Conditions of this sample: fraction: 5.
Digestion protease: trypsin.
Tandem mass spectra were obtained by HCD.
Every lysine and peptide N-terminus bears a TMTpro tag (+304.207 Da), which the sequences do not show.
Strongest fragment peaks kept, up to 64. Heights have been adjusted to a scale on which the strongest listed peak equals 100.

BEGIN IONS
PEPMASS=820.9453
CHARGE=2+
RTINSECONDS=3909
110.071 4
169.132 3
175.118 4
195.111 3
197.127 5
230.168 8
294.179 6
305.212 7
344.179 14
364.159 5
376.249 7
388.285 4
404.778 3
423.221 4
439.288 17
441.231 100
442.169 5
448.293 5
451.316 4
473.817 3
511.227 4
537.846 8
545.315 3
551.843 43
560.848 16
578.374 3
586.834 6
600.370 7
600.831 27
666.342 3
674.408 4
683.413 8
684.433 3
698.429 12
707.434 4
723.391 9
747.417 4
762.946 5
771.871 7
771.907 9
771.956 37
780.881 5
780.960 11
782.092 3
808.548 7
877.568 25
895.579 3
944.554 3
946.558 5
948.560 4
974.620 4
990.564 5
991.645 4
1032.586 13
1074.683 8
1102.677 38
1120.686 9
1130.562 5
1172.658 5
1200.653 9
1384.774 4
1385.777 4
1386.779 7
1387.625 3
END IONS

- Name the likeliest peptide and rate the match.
  AKS(ph)PQPPVE - 99%

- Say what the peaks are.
  * 344.179 = y3
* 441.231 = y4
* 666.342 = y6
* 376.249 = b1
* 808.548 = b2
* 1200.653 = b5
* 600.831 = b5^2
* 747.417 = b8^2
* 423.221 = y4-H2O
* 877.568 = b3-H3PO4
* 974.620 = b4-H3PO4
* 1102.677 = b5-H3PO4
* 551.843 = b5-H3PO4^2
* 600.370 = b6-H3PO4^2
* 698.429 = b8-H3PO4^2
* 1172.658 = a5
* 771.956 = parent-H3PO4^2
* 169.132 = internal PV-CO
* 195.111 = internal PP
* 197.127 = internal PV
* 294.179 = internal PPV
* 305.212 = intact tag

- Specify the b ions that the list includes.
  b1, b2, b5 and b8.

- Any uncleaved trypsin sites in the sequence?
  1 left uncut: after K2.